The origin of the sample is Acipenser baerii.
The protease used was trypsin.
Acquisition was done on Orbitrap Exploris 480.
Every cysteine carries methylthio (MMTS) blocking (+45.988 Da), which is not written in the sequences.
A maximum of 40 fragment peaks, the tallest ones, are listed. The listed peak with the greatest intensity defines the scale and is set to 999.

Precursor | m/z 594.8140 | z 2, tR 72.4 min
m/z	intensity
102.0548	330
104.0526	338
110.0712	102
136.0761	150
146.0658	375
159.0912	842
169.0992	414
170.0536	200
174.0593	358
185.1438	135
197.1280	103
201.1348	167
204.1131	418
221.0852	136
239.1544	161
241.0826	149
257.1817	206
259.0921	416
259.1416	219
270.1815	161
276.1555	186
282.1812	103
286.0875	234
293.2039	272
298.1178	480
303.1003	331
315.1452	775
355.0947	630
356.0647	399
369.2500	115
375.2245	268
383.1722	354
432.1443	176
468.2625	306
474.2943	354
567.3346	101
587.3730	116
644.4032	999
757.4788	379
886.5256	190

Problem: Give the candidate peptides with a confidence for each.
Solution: (+42.01)-MEEIGIVVEK (0.99)

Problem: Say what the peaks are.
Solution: 644.4032: y6, 757.4788: y7, 146.0658: a1, 174.0593: b1, 474.2943: y4, 104.0526: immonium M, 303.1003: b2, 102.0548: immonium E, 375.2245: y3, 886.5256: y8, 276.1555: y2, 432.1443: b3, 270.1815: int. GIV, 587.3730: y5, 369.2500: int. GIVV